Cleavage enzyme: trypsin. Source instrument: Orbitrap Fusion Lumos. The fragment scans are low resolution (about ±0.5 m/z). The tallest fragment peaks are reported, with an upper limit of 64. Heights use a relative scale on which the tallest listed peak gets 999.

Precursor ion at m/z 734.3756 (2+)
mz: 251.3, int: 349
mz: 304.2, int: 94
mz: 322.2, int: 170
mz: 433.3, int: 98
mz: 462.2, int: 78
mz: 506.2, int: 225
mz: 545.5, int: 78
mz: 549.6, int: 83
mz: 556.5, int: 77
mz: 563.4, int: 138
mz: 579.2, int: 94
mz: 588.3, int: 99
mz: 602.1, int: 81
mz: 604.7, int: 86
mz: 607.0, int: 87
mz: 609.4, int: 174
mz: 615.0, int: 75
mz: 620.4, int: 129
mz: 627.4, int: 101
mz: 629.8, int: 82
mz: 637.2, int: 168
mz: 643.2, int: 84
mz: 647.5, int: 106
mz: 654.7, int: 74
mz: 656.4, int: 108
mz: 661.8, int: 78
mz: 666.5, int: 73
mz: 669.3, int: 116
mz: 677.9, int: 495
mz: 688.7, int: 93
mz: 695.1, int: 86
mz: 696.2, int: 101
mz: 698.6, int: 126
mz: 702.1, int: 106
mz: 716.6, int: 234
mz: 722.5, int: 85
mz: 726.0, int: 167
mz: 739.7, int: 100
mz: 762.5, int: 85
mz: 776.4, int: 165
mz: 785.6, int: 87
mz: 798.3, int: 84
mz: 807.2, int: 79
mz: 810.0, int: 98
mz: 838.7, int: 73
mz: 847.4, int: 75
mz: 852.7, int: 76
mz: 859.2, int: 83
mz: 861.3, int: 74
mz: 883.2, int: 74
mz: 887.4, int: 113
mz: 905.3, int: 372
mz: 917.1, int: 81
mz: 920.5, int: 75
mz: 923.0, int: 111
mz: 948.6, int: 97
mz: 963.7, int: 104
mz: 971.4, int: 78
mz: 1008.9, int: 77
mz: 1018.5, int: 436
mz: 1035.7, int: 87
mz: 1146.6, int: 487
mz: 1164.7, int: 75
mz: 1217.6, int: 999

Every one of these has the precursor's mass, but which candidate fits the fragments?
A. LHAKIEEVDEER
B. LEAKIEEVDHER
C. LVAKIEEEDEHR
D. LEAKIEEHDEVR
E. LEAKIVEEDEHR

Option A: LHAKIEEVDEER. Totals of matched b and y ions: 16 for A, 5 for B, 5 for C, 2 for D and 5 for E.

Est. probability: 0.99
Explained peaks: 304.2 (y2); 776.4 (y6); 905.3 (y7); 1018.5 (y8); 1146.6 (y9); 1217.6 (y10); 609.4 (y10(2+)); 677.9 (y11(2+)); 251.3 (b2); 322.2 (b3); 563.4 (b5); 920.5 (b8); 1035.7 (b9); 1164.7 (b10); 545.5 (b5-H2O); 433.3 (y3 or b4-NH3); 647.5 (y5 or b11(2+))